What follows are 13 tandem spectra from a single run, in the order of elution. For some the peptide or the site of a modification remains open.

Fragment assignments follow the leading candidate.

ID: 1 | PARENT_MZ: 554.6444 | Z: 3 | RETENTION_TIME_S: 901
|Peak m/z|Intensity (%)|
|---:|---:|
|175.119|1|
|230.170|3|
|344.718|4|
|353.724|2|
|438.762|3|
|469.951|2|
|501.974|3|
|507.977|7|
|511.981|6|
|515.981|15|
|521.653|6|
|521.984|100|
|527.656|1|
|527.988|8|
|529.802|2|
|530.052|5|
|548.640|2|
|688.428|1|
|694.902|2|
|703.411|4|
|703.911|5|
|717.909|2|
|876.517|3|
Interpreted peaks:
175.12,y1
876.52,b4
438.76,b4(2+)
688.43,y4-H3PO4
344.72,y4-H3PO4(2+)
521.98,precursor-H3PO4(3+)
548.64,precursor-H2O(3+)
230.17,cleaved tag
Top candidate: [+229.1629]-SSK[+229.1629]DS[+79.9663]SK[+229.1629]R
Probability: 0.50
Other candidates: [+229.1629]-SSK[+229.1629]DSS[+79.9663]K[+229.1629]R (confidence 0.40)
These differ only in where the modification sits.

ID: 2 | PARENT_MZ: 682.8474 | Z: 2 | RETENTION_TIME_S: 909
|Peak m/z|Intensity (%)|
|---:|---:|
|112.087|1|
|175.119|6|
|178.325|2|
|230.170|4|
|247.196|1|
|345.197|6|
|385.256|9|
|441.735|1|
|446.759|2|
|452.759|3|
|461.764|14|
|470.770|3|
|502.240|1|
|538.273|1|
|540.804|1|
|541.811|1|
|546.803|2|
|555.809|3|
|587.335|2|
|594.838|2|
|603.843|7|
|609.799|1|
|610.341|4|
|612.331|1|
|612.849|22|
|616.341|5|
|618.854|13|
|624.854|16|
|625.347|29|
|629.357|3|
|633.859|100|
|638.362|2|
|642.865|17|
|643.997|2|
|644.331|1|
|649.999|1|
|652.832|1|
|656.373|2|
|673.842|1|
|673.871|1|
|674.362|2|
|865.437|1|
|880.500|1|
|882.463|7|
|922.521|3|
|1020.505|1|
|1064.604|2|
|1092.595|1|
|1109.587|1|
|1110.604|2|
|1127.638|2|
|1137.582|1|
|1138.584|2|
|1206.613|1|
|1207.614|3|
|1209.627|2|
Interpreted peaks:
175.12,y1
385.26,y3
1020.51,y8
345.20,b1
629.36,b3
638.36,y6-H3PO4
922.52,y8-H3PO4
461.76,y8-H3PO4(2+)
502.24,y8-NH3(2+)
612.33,b3-NH3
882.46,b6-H3PO4
441.74,b6-H3PO4(2+)
1092.60,b8-H3PO4
546.80,b8-H3PO4(2+)
633.86,precursor-H3PO4(2+)
673.84,precursor-H2O(2+)
112.09,imm R-NH3
230.17,cleaved tag
Top candidate: [+229.1629]-DQRPSS[+79.9663]PIR
Probability: 0.85
Other candidates: [+229.1629]-DQRPS[+79.9663]SPIR (confidence 0.10)
These differ only in where the modification sits.

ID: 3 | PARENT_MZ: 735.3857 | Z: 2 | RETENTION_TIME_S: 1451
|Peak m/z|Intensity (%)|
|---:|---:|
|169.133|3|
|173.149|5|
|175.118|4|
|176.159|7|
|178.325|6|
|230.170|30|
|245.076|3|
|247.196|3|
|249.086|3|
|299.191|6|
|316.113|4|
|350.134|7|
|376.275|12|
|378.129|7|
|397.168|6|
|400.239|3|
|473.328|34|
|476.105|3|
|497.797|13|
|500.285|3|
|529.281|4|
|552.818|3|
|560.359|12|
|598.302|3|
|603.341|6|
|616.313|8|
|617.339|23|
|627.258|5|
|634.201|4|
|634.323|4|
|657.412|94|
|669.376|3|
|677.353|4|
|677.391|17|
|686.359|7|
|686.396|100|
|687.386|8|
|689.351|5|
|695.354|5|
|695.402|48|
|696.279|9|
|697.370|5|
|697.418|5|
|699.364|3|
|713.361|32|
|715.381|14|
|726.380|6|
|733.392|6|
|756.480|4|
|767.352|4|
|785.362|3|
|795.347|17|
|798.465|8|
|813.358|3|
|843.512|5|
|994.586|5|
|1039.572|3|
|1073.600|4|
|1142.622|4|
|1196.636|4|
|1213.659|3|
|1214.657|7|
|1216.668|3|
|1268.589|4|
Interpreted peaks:
376.28,y1
560.36,y3
657.41,y4
756.48,y5
843.51,y6
1073.60,y8
397.17,b1
627.26,b3
813.36,b5
400.24,b2-H3PO4
529.28,b3-H3PO4
616.31,b4-H3PO4
696.28,b4-H2O
715.38,b5-H3PO4
795.35,b5-H2O
785.36,a5
686.40,precursor-H3PO4(2+)
726.38,precursor-H2O(2+)
230.17,cleaved tag
Top candidate: [+229.1629]-S[+79.9663]TESVPPSK[+229.1629]
Probability: 0.98
Other candidates: none

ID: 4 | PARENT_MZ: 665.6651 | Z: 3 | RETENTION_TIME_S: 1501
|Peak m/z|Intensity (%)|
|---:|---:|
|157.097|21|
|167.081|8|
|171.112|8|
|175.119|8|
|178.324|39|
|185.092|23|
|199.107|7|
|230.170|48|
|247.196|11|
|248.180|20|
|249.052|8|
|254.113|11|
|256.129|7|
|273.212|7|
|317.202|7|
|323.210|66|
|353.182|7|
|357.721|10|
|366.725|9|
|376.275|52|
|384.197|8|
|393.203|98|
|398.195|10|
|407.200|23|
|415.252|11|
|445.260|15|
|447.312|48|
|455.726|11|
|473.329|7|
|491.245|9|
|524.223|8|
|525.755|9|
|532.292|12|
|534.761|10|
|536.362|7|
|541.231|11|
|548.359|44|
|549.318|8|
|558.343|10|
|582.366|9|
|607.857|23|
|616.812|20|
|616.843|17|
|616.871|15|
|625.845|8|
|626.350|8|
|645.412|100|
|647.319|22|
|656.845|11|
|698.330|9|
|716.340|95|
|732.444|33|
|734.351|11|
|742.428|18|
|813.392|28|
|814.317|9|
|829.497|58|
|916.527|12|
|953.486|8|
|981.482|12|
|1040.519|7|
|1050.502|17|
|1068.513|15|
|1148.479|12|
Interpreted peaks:
376.28,y1
447.31,y2
548.36,y3
645.41,y4
323.21,y4(2+)
732.44,y5
366.73,y5(2+)
829.50,y6
415.25,y6(2+)
916.53,y7
317.20,b1
445.26,b2
532.29,b3
647.32,b4
814.32,b5
357.72,y5-H2O(2+)
625.85,y11-H3PO4(2+)
716.34,b5-H3PO4
813.39,b6-H3PO4
981.48,b8-H3PO4
1068.51,b9-H3PO4
1148.48,b9-H2O
157.10,internal-SP-CO
167.08,internal-SP-H2O
171.11,internal-PT-CO
185.09,internal-SP
199.11,internal-PT
256.13,internal-PAS
353.18,internal-PPAS
230.17,cleaved tag
626.35,y11-H3PO4(2+) 13C
Top candidate: [+229.1629]-SQSDS[+79.9663]PPASPSPTAK[+229.1629]
Probability: 0.99
Other candidates: none

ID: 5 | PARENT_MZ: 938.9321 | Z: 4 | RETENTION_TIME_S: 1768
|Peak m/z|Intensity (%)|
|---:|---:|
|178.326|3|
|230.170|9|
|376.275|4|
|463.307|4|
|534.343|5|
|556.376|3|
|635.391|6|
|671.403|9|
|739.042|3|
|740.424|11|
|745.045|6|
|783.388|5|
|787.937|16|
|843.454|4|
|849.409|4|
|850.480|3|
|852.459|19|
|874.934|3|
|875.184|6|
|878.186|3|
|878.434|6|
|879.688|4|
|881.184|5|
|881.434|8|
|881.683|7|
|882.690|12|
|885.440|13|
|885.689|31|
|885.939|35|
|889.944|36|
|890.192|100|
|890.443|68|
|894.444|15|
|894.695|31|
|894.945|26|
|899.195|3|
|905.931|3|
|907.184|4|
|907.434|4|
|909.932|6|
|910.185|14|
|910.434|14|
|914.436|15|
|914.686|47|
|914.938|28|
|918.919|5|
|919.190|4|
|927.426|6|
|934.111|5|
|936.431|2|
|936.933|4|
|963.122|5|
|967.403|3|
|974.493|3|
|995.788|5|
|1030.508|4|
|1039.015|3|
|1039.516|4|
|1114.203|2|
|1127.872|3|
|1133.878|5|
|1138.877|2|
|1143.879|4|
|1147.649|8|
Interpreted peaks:
376.28,y1
463.31,y2
534.34,y3
635.39,y4
850.48,y6
1147.65,y9
787.94,y13(2+)
852.46,y14(2+)
974.49,y16(2+)
1039.02,y17(2+)
745.05,y18(3+)
783.39,y19(3+)
556.38,b3
671.40,b4
843.45,y14-H2O(2+)
1030.51,y17-NH3(2+)
740.42,b5-H3PO4
914.44,precursor-H3PO4(4+)
230.17,cleaved tag
914.69,precursor-H3PO4(4+) 13C
914.94,precursor-H3PO4(4+) 13C2
1039.52,y17(2+) 13C
Top candidate: [+229.1629]-GLRDS[+79.9663]PS[+79.9663]SSEDREEDEPSSRPVTSQTASK[+229.1629]
Probability: 0.30
Other candidates: [+229.1629]-GLRDS[+79.9663]PSS[+79.9663]SEDREEDEPSSRPVTSQTASK[+229.1629] (confidence 0.30); [+229.1629]-GLRDS[+79.9663]PSSS[+79.9663]EDREEDEPSSRPVTSQTASK[+229.1629] (confidence 0.30)
These differ only in where the modification sits.

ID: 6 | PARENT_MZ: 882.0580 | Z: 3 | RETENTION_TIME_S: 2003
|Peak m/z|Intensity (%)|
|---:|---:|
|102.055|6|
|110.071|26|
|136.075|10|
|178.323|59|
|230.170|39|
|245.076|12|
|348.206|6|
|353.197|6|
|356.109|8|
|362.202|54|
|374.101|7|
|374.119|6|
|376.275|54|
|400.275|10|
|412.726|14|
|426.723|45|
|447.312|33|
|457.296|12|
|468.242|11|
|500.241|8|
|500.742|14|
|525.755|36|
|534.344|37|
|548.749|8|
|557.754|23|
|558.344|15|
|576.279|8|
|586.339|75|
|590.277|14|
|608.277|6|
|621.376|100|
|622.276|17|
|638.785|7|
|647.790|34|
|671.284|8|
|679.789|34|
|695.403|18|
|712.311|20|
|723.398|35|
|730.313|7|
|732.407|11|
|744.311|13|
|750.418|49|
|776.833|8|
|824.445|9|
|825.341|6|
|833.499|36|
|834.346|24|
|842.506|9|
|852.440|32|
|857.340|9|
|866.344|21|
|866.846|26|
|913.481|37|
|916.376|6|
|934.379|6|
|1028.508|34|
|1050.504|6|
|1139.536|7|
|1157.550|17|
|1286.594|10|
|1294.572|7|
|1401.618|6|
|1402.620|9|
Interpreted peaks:
376.28,y1
447.31,y2
534.34,y3
621.38,y4
750.42,y5
913.48,y6
1028.51,y7
1157.55,y8
1286.59,y9
1401.62,y10
400.28,b2
457.30,b3
586.34,b4
723.40,b5
362.20,b5(2+)
852.44,b6
426.72,b6(2+)
500.24,b7(2+)
557.75,b8(2+)
622.28,b9(2+)
679.79,b10(2+)
744.31,b11(2+)
866.34,b13(2+)
732.41,y5-H2O
1139.54,y8-H2O
353.20,b5-H2O(2+)
1050.50,b8-CH4SO
548.75,b8-H2O(2+)
1294.57,b10-CH4SO
857.34,b13-H2O(2+)
558.34,a4
695.40,a5
824.45,a6
245.08,internal-DE
356.11,internal-EDE-H2O
374.12,internal-EDE
102.06,imm E
110.07,imm H
136.08,imm Y
230.17,cleaved tag
866.85,b13(2+) 13C
1402.62,y10 13C
Top candidate: [+229.1629]-GLGEHEM[+15.9949]DEDEEDYESSAK[+229.1629]
Probability: 0.99
Other candidates: none

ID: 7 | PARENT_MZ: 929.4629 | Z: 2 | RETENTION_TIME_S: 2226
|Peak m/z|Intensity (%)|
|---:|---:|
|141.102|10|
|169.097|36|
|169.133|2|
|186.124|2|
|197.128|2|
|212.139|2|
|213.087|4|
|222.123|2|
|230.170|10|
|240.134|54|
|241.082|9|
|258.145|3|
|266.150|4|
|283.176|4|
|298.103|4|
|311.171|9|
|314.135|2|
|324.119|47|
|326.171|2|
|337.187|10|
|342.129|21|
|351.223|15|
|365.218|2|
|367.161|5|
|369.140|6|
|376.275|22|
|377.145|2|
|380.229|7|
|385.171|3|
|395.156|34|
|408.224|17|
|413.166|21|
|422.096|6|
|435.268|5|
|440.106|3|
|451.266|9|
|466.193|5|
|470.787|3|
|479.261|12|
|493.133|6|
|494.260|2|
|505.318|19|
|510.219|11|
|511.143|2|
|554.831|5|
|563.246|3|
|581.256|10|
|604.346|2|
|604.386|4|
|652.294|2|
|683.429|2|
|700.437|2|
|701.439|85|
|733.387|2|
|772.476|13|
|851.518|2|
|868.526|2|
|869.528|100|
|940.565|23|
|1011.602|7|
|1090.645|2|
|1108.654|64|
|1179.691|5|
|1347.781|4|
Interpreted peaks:
376.28,y1
505.32,y2
604.39,y3
701.44,y4
772.48,y5
869.53,y6
940.57,y7
1011.60,y8
1108.65,y9
554.83,y9(2+)
1179.69,y10
1347.78,y12
440.11,b3
511.14,b4
683.43,y4-H2O
851.52,y6-H2O
1090.65,y9-H2O
241.08,b2-H3PO4
342.13,b3-H3PO4
422.10,b3-H2O
413.17,b4-H3PO4
493.13,b4-H2O
510.22,b5-H3PO4
581.26,b6-H3PO4
652.29,b7-H3PO4
141.10,internal-AP-CO
169.10,internal-AP
169.13,internal-PV-CO
197.13,internal-PV
240.13,internal-APA
266.15,internal-PAP
311.17,internal-APAA
326.17,internal-PVE
337.19,internal-PAAP
365.22,internal-PAPV
408.22,internal-PAAPA
479.26,internal-PAAPAA
494.26,internal-PAPVE
230.17,cleaved tag
Top candidate: [+42.0106]-S[+79.9663]ETAPAAPAAPAPVEK[+229.1629]
Probability: 0.90
Other candidates: [+42.0106]-SET[+79.9663]APAAPAAPAPVEK[+229.1629] (confidence 0.10)
These differ only in where the modification sits.

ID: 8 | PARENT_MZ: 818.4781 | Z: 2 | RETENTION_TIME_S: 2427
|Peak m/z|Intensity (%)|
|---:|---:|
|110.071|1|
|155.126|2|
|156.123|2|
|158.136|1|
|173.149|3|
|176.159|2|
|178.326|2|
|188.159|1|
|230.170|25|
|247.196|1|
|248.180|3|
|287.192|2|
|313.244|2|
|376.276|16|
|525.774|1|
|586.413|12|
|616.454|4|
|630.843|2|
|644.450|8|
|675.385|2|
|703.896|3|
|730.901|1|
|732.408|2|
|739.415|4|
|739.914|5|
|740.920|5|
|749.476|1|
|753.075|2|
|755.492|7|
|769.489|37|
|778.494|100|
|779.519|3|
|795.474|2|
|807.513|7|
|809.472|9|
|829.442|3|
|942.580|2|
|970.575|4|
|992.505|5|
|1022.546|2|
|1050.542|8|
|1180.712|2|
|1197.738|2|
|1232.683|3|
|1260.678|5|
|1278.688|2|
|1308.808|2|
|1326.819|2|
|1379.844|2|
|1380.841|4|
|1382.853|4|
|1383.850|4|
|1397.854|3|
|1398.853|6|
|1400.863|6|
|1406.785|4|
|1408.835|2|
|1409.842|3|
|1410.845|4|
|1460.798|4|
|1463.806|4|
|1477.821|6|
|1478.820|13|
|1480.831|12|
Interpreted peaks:
376.28,y1
586.41,y3
829.44,y4
992.51,y5
675.39,y6(2+)
287.19,b1
644.45,b2
807.51,b3
1050.54,b4
525.77,b4(2+)
1260.68,b6
630.84,b6(2+)
616.45,a2
779.52,a3
1022.55,a4
1232.68,a6
769.49,precursor-H3PO4(2+)
809.47,precursor-H2O(2+)
230.17,cleaved tag
Top candidate: [+229.1629]-GK[+229.1629]YY[+79.9663]PLK[+229.1629]
Probability: 0.99
Other candidates: none

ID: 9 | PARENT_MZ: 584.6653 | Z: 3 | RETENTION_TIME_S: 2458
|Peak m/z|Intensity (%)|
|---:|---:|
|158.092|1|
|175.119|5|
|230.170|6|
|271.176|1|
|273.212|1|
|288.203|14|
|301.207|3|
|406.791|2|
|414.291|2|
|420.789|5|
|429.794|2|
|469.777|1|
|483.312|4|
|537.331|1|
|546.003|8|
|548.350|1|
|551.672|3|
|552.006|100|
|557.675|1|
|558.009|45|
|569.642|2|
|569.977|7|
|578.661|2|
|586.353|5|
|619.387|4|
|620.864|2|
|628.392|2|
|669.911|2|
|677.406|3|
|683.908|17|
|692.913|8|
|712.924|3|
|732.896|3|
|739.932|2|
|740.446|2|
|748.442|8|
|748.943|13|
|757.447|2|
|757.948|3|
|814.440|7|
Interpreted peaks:
175.12,y1
288.20,y2
814.44,y8
586.35,y9(2+)
301.21,b1
414.29,b2
469.78,b4(2+)
732.90,b10(2+)
158.09,y1-NH3
271.18,y2-NH3
620.86,y10-H3PO4(2+)
677.41,y11-H3PO4(2+)
483.31,b3-H3PO4
420.79,b4-H3PO4(2+)
548.35,b7-H3PO4(2+)
619.39,b9-H3PO4(2+)
683.91,b10-H3PO4(2+)
740.45,b11-H3PO4(2+)
273.21,a1
552.01,precursor-H3PO4(3+)
578.66,precursor-H2O(3+)
230.17,cleaved tag
Top candidate: [+229.1629]-ALS[+79.9663]K[+229.1629]PGTAAELR
Probability: 0.99
Other candidates: none

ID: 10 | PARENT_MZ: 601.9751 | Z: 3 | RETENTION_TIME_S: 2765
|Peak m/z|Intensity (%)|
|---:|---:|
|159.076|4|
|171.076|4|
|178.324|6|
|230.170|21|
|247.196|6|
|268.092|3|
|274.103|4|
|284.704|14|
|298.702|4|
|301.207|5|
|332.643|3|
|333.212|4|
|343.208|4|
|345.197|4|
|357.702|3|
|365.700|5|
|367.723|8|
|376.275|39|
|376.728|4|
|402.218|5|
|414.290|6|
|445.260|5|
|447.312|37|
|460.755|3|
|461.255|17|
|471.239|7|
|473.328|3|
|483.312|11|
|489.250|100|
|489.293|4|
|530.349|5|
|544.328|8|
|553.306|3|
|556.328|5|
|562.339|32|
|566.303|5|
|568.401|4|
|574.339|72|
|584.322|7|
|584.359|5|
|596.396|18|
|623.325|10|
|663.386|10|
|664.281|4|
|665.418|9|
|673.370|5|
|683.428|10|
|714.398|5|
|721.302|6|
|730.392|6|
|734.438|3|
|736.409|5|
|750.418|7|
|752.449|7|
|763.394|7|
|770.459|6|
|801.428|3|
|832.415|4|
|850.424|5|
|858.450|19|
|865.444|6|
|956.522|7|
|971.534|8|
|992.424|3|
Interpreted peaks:
376.28,y1
447.31,y2
562.34,y3
663.39,y4
750.42,y5
865.44,y6
301.21,b1
414.29,b2
544.33,y3-H2O
483.31,b3-H3PO4
596.40,b4-H3PO4
683.43,b5-H3PO4
763.39,b5-H2O
770.46,b6-H3PO4
850.42,b6-H2O
956.52,b8-H3PO4
274.10,internal-SAD
230.17,cleaved tag
Top candidate: [+229.1629]-ALS[+79.9663]LSSADSTDAK[+229.1629]
Probability: 0.99
Other candidates: none

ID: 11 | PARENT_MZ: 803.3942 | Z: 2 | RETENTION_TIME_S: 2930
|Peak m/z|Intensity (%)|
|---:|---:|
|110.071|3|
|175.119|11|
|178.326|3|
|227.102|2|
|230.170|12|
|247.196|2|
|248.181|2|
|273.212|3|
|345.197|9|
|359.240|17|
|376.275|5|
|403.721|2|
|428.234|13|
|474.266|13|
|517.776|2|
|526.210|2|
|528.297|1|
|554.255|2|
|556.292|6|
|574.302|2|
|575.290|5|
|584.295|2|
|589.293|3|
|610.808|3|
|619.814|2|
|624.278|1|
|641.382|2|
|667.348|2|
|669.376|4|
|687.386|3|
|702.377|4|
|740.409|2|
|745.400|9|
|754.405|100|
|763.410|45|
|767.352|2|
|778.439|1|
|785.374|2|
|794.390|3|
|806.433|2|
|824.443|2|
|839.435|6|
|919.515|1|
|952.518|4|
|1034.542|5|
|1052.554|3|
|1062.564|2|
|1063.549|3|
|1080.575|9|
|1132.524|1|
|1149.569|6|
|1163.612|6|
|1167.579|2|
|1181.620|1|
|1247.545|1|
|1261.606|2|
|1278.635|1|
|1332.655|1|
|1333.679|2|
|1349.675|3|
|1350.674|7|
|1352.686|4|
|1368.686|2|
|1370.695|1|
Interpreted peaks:
175.12,y1
359.24,y3
474.27,y4
589.29,y5
702.38,y6
839.44,y7
952.52,y8
1080.58,y9
345.20,b1
526.21,b2
767.35,b4
1132.52,b7
1247.55,b8
624.28,b8(2+)
1062.56,y9-H2O
1063.55,y9-NH3
1163.61,y10-H3PO4
428.23,b2-H3PO4
556.29,b3-H3PO4
669.38,b4-H3PO4
806.43,b5-H3PO4
403.72,b5-H3PO4(2+)
919.52,b6-H3PO4
1034.54,b7-H3PO4
517.78,b7-H3PO4(2+)
1149.57,b8-H3PO4
575.29,b8-H3PO4(2+)
610.81,b9-H3PO4(2+)
667.35,b10-H3PO4(2+)
754.41,precursor-H3PO4(2+)
794.39,precursor-H2O(2+)
110.07,imm H
230.17,cleaved tag
Top candidate: [+229.1629]-DT[+79.9663]QLHLDDALR
Probability: 0.99
Other candidates: none

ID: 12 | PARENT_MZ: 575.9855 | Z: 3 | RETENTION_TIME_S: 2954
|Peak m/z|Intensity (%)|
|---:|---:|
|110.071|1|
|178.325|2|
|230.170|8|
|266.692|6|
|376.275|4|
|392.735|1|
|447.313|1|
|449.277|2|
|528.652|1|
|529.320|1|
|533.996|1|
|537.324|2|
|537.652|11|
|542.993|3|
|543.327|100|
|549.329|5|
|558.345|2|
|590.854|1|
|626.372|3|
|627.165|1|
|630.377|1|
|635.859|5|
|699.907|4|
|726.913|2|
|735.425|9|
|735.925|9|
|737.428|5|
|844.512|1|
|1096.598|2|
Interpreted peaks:
376.28,y1
266.69,y2(2+)
392.74,y4(2+)
449.28,y5(2+)
630.38,y3-NH3
590.85,y8-H3PO4(2+)
626.37,y9-H3PO4(2+)
844.51,b6-H3PO4
1096.60,b8-H3PO4
543.33,precursor-H3PO4(3+)
110.07,imm H
230.17,cleaved tag
Top candidate: [+229.1629]-FATLS[+79.9663]LHDRK[+229.1629]
Probability: 0.85
Other candidates: [+229.1629]-FAT[+79.9663]LSLHDRK[+229.1629] (confidence 0.10)
These differ only in where the modification sits.

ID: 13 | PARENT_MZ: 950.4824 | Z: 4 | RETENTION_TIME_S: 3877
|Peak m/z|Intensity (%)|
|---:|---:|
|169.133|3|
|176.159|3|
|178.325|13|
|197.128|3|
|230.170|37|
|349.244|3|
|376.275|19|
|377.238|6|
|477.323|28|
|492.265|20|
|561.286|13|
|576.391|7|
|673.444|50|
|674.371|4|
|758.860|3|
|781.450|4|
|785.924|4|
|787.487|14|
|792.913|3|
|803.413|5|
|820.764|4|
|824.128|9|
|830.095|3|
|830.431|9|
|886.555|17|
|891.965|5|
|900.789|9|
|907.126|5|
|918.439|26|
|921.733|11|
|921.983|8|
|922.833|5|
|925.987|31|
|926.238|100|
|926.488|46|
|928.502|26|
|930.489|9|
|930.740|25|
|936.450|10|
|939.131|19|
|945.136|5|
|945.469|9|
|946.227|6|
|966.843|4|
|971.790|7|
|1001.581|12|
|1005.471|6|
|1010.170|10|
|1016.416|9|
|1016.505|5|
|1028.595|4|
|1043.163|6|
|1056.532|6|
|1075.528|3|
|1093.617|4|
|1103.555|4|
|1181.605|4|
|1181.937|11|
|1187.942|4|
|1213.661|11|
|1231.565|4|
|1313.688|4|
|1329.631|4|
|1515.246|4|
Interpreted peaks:
376.28,y1
477.32,y2
576.39,y3
673.44,y4
787.49,y5
886.56,y6
1001.58,y7
1213.66,y9
1028.60,y14(2+)
824.13,y17(3+)
928.50,y20(3+)
966.84,y21(3+)
377.24,b1
492.27,b2
1016.42,b6
971.79,b20(3+)
561.29,b3-H3PO4
674.37,b4-H3PO4
803.41,b5-H3PO4
918.44,b6-H3PO4
1005.47,b7-H3PO4
1231.57,b9-H3PO4
758.86,b11-H3PO4(2+)
349.24,a1
925.99,precursor-H3PO4(4+)
946.23,precursor-NH3(4+)
169.13,internal-PV-CO
197.13,internal-PV
230.17,cleaved tag
926.24,precursor-H3PO4(4+) 13C
926.49,precursor-H3PO4(4+) 13C2
Top candidate: [+229.1629]-FDS[+79.9663]LEDSPEEREPLQK[+229.1629]FPDDVNPVTK[+229.1629]
Probability: 0.99
Other candidates: none

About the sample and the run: The sample material stems from Mus musculus. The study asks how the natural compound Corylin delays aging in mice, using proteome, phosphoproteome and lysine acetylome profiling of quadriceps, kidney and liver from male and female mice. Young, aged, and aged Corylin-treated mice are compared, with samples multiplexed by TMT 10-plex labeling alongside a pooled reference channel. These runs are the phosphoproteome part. Protein digestion was performed with trypsin. The instrument in this experiment was Orbitrap Fusion Lumos.